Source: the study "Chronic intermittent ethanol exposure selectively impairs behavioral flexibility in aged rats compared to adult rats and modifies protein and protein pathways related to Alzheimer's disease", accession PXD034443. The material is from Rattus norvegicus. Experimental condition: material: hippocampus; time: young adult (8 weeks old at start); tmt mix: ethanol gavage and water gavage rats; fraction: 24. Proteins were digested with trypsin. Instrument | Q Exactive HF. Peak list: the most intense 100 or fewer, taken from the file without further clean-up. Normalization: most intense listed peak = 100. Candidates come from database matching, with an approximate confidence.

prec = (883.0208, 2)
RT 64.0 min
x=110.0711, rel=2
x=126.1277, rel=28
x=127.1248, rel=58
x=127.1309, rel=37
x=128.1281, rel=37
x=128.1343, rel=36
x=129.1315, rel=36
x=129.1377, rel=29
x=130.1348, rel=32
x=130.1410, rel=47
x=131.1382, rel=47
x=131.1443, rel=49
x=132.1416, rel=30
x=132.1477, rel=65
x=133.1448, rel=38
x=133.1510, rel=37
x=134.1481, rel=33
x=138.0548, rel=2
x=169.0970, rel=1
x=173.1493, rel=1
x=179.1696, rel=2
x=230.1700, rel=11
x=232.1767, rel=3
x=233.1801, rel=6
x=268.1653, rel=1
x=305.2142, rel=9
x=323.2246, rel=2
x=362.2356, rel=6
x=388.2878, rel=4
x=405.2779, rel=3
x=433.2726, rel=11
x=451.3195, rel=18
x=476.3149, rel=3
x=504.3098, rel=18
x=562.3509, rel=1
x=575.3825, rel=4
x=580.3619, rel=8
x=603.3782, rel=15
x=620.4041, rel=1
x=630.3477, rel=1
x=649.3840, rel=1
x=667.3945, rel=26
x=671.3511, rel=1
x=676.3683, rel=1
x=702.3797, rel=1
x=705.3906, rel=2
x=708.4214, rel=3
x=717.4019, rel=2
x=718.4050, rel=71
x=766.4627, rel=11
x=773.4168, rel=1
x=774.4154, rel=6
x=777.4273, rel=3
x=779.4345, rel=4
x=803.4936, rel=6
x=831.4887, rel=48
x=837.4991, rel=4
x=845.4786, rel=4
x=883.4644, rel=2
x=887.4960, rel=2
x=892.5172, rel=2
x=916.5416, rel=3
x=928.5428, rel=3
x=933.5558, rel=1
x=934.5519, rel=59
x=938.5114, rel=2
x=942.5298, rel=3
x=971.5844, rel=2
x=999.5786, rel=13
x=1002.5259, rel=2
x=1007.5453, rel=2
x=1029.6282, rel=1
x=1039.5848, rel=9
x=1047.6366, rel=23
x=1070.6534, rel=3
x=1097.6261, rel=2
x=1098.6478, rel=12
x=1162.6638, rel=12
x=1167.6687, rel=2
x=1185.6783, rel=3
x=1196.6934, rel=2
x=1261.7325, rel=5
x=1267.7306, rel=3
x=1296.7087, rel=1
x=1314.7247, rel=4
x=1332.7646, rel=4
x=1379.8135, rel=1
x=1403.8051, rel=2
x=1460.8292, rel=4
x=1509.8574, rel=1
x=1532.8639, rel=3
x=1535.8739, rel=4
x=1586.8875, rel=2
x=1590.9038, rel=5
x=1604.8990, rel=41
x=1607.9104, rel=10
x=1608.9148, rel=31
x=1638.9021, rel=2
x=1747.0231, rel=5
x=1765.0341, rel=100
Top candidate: (tmtpro)-GAAVDLPAVSEK(tmtpro) (confidence 99%)
Mods: a TMTpro tag on the N-terminus and a TMTpro tag on K12
Elemental formula: C66[13C]14H135N15[15N]4O24
Theoretical neutral mass: 1764.0278 Da
Matched intensity: 85%
Backbone bonds with an ion: 11 of 11
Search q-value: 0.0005
Precursor neutral mass: 1764.027 Da
Annotated peaks: y1 451.3195, y2 580.3619, y3 667.3945, y4 766.4627, y5 837.4991, y6 934.5519, y7 1047.6366, y8 1162.6638, y9 1261.7325, y10 1332.7646, y11 1403.8051, b1 362.2356, b2 433.2726, b3 504.3098, b4 603.3782, b5 718.4050, b6 831.4887, b7 928.5428, b8 999.5786, b9 1098.6478, b10 1185.6783, b11 1314.7247, y2-18 562.3509, y3-18 649.3840, y6-18 916.5416, y7-18 1029.6282, b10-18 1167.6687, b11-18 1296.7087, a2 405.2779, a3 476.3149, a4 575.3825, a6 803.4936, a8 971.5844, a9 1070.6534, precursor 1765.0341, internal PA 169.0970, internal PAV 268.1653, cleaved tag 305.2142, tag reporter 126.1277, tag reporter 127.1248, tag reporter 127.1309, tag reporter 128.1281, tag reporter 128.1343, tag reporter 129.1315, tag reporter 129.1377, tag reporter 130.1348, tag reporter 130.1410, tag reporter 131.1382, tag reporter 131.1443, tag reporter 132.1416, tag reporter 132.1477, tag reporter 133.1448, tag reporter 133.1510, tag reporter 134.1481